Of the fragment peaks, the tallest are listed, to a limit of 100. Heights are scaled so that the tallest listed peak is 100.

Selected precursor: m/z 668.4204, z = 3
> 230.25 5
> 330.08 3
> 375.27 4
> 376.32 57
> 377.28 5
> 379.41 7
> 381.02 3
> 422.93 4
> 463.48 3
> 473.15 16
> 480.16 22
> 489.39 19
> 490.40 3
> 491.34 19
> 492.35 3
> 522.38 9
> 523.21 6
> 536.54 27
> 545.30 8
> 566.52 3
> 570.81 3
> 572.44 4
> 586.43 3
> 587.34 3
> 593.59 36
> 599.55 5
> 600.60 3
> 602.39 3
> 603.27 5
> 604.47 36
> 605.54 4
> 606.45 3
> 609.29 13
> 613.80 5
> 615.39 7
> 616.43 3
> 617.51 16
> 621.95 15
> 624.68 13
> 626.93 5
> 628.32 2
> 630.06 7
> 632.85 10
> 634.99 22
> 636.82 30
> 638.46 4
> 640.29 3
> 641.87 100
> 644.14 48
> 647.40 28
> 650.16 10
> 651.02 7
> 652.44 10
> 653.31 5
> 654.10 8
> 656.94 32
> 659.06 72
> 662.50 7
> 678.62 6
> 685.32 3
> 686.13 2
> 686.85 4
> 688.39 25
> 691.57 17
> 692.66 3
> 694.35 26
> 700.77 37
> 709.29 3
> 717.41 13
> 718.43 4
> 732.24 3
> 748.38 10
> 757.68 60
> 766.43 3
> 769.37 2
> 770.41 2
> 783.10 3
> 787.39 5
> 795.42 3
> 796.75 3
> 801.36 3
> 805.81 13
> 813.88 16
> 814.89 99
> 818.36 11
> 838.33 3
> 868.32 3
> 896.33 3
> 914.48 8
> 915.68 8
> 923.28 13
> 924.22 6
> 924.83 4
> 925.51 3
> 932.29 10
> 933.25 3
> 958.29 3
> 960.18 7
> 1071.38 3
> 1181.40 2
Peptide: (+229.16)-K(+229.16)AVSNINTLLDK(+229.16)
Reliability: 0.99
Competing matches: none close
Elemental formula: C81[13C]12H162N19[15N]3O25
Matched intensity: 42%
Bond coverage: 8 of 11
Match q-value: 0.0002
Stretches of unproven order: K1-V3, S4-N5
Explained peaks: 376.32 y1, 491.34 y2, 604.47 y3, 717.41 y4, 818.36 y5, 757.68 b3, 480.16 b5++, 536.54 b6++, 593.59 b7++, 644.14 b8++, 700.77 b9++, 814.89 b11++, 586.43 y3-H2O, 634.99 b8-H2O++, 691.57 b9-H2O++, 805.81 b11-H2O++, 377.28 y1 M+1, 492.35 y2 M+1, 605.54 y3 M+1, 718.43 y4 M+1

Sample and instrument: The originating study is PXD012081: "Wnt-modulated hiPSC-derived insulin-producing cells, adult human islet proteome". Sample origin: Homo sapiens. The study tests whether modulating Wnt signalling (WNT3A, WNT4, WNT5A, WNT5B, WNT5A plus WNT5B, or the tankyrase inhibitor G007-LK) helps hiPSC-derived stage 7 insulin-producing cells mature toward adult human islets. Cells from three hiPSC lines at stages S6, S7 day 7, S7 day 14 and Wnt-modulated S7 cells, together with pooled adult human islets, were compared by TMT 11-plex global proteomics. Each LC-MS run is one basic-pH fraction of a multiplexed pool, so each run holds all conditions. Recorded for this sample: run type: fraction series; material: hiPSC-derived pancreatic endocrine cells and adult pancreatic islets (mixed in TMT pool); extract: basic pH reversed-phase peptide fraction. Proteolytic enzyme: trypsin. Spectra from Orbitrap Fusion, fragmentation method CID. The fragment scans are low resolution (about ±0.5 m/z).